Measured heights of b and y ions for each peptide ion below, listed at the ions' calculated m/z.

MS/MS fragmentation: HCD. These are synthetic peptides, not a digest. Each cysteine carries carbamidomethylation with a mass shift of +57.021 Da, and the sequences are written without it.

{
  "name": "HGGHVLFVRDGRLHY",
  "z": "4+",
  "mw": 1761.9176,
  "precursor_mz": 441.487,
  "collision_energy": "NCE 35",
  "MZ": [182.08, 195.09, 244.62, 252.11, 301.16, 319.14, 323.18, 373.53, 374.70, 389.17, 425.90, 444.57, 458.74, 482.27, 488.24, 504.61, 508.28, 527.96, 542.63, 559.80, 581.81, 601.32, 638.35, 645.35, 687.89, 722.90, 760.37],
  "h": [210, 500, 130, 240, 40, 110, 100, 20, 10, 1000, 10, 50, 10, 40, 140, 60, 100, 40, 60, 40, 600, 10, 950, 160, 260, 20, 60],
  "ion": ["y1", "b2", "b5^2", "b3", "b6^2", "y2", "y5^2", "b10^3", "b7^2", "b4", "y10^3", "b12^3", "y7^2", "b13^3", "b5", "y12^3", "y8^2", "b14^3", "y14^3", "b10^2", "y9^2", "b6", "y10^2", "y5", "y11^2", "b13^2", "y6"]
}

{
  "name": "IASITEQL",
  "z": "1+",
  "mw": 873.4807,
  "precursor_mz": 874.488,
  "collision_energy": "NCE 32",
  "MZ": [132.10, 185.13, 260.16, 272.16, 385.24, 389.20, 486.29, 490.25, 603.33, 615.33, 690.37, 743.39],
  "h": [85, 408, 831, 1000, 127, 113, 197, 169, 42, 169, 56, 99],
  "ion": ["y1", "b2", "y2", "b3", "b4", "y3", "b5", "y4", "y5", "b6", "y6", "b7"]
}

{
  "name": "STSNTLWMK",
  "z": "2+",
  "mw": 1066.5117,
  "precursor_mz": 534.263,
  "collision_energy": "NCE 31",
  "MZ": [147.11, 189.09, 278.15, 464.23, 490.75, 577.32, 678.36, 792.41, 879.44, 921.41, 980.49],
  "h": [260, 430, 260, 470, 10, 210, 240, 270, 1000, 40, 40],
  "ion": ["y1", "b2", "y2", "y3", "y8^2", "y4", "y5", "y6", "y7", "b8", "y8"]
}

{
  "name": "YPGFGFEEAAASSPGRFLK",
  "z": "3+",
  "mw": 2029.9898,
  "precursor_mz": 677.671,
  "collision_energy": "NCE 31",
  "MZ": [147.11, 260.20, 261.12, 318.14, 359.22, 402.74, 407.27, 446.26, 465.21, 481.77, 517.29, 522.23, 552.81, 617.33, 620.39, 669.30, 681.85, 717.44, 755.39, 783.90, 798.35, 804.47, 812.87, 857.43, 885.94, 891.50, 927.39, 934.47, 942.95, 962.54, 998.43, 1033.58, 1069.46, 1104.62, 1140.50, 1233.66, 1362.70, 1566.79],
  "h": [161, 34, 149, 126, 379, 161, 23, 138, 80, 138, 80, 34, 80, 126, 69, 69, 126, 1000, 80, 483, 103, 379, 23, 241, 724, 644, 287, 379, 34, 425, 345, 184, 230, 115, 46, 46, 34, 11],
  "ion": ["y1", "y2", "b2", "b3", "y6^2", "y7^2", "y3", "y8^2", "b4", "y9^2", "y10^2", "b5", "y11^2", "y12^2", "y5", "b6", "y13^2", "y6", "y14^2", "y15^2", "b7", "y7", "b16^2", "y16^2", "y17^2", "y8", "b8", "y18^2", "b18^2", "y9", "b9", "y10", "b10", "y11", "b11", "y12", "y13", "y15"]
}

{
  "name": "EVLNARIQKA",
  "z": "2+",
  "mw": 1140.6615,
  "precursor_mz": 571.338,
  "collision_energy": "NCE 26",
  "MZ": [218.15, 229.12, 342.20, 346.21, 400.74, 457.28, 459.29, 462.77, 506.82, 526.81, 615.39, 683.38, 686.43, 796.47, 800.47, 913.56, 924.53],
  "h": [420, 680, 120, 60, 130, 850, 50, 50, 260, 290, 170, 120, 230, 140, 790, 1000, 670],
  "ion": ["y2", "b2", "b3", "y3", "y7^2", "y8^2", "y4", "b8^2", "y9^2", "b9^2", "y5", "b6", "y6", "b7", "y7", "y8", "b8"]
}

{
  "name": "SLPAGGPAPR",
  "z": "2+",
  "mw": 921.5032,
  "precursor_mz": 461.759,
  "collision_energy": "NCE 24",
  "MZ": [201.12, 361.70, 440.26, 497.28, 554.30, 625.34, 722.39],
  "h": [30, 1000, 20, 10, 80, 40, 110],
  "ion": ["b2", "y8^2", "y4", "y5", "y6", "y7", "y8"]
}

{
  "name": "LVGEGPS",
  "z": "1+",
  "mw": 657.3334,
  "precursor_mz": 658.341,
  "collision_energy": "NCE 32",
  "MZ": [203.10, 213.16, 260.12, 270.18, 389.17, 399.22, 446.19, 456.25, 545.26],
  "h": [810, 360, 1000, 230, 100, 160, 360, 60, 90],
  "ion": ["y2", "b2", "y3", "b3", "y4", "b4", "y5", "b5", "y6"]
}

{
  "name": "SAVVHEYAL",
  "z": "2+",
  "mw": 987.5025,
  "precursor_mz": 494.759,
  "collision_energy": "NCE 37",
  "MZ": [132.10, 159.08, 203.14, 258.14, 312.16, 357.21, 494.27, 623.31, 632.30, 731.37, 786.38, 830.44, 857.42],
  "h": [1000, 550, 260, 290, 50, 70, 440, 780, 150, 50, 220, 40, 60],
  "ion": ["y1", "b2", "y2", "b3", "b6^2", "b4", "b5", "b6", "y5", "y6", "b7", "y7", "b8"]
}

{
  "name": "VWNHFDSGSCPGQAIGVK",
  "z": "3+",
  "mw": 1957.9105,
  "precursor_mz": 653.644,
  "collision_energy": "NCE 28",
  "MZ": [147.11, 286.15, 303.20, 385.23, 416.29, 465.25, 472.21, 487.32, 515.72, 537.27, 615.38, 672.40, 684.33, 769.46, 772.32, 799.35, 886.38, 929.49, 943.41, 1030.44, 1190.47],
  "h": [40, 30, 90, 440, 40, 90, 30, 60, 60, 30, 40, 140, 40, 1000, 20, 60, 30, 50, 80, 140, 60],
  "ion": ["y1", "b2", "y3", "y8^2", "y4", "y9^2", "b8^2", "y5", "b9^2", "y11^2", "y6", "y7", "b5", "y8", "b14^2", "b6", "b7", "y9", "b8", "b9", "b10"]
}

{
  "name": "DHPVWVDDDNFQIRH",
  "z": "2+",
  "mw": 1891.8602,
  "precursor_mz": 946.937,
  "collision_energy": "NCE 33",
  "MZ": [156.08, 253.09, 312.18, 350.15, 425.26, 449.21, 553.32, 629.79, 635.29, 700.39, 722.83, 734.36, 772.37, 814.43, 820.89, 849.39, 869.40, 889.42, 929.46, 1044.49, 1159.51, 1258.58, 1444.66, 1543.73, 1640.78],
  "h": [60, 1000, 50, 120, 40, 190, 30, 10, 50, 20, 90, 30, 20, 190, 170, 10, 20, 20, 150, 170, 320, 260, 330, 70, 280],
  "ion": ["y1", "b2", "y2", "b3", "y3", "b4", "y4", "y10^2", "b5", "y5", "y11^2", "b6", "y12^2", "y6", "y13^2", "b7", "b14^2", "y14^2", "y7", "y8", "y9", "y10", "y11", "y12", "y13"]
}

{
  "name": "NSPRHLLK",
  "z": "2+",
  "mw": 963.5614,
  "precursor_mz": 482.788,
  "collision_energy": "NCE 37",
  "MZ": [147.11, 202.08, 260.20, 296.65, 353.19, 373.28, 382.25, 409.74, 425.77, 455.24, 510.34, 592.30, 666.44, 705.38, 763.49, 818.46, 850.53],
  "h": [760, 160, 400, 250, 190, 50, 210, 50, 110, 310, 60, 1000, 40, 610, 560, 290, 70],
  "ion": ["y1", "b2", "y2", "b5^2", "b6^2", "y3", "y6^2", "b7^2", "y7^2", "b4", "y4", "b5", "y5", "b6", "y6", "b7", "y7"]
}

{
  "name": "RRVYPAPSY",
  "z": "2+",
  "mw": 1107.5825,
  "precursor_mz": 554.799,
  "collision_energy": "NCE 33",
  "MZ": [182.08, 269.11, 288.17, 313.21, 336.70, 366.17, 372.22, 420.75, 437.20, 464.26, 534.26, 575.34, 672.39, 697.32, 743.43, 952.49],
  "h": [125, 200, 88, 50, 150, 1000, 425, 275, 50, 337, 112, 112, 38, 75, 363, 25],
  "ion": ["y1", "y2", "b4^2", "b2", "b5^2", "y3", "b6^2", "b7^2", "y4", "b8^2", "y5", "b4", "b5", "y6", "b6", "y8"]
}

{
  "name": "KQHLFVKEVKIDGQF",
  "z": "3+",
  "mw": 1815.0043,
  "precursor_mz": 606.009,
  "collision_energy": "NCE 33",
  "MZ": [166.09, 254.16, 257.16, 327.69, 394.22, 441.27, 505.79, 507.30, 555.33, 619.37, 654.37, 675.92, 707.37, 733.43, 753.44, 761.94, 780.43, 806.44, 935.48, 1063.58],
  "h": [1000, 23, 93, 47, 93, 47, 70, 116, 93, 47, 209, 47, 140, 93, 209, 47, 93, 70, 70, 70],
  "ion": ["y1", "b4^2", "b2", "b5^2", "b3", "b7^2", "b8^2", "b4", "b9^2", "b10^2", "b5", "b11^2", "y6", "b12^2", "b6", "b13^2", "y13^2", "y7", "y8", "y9"]
}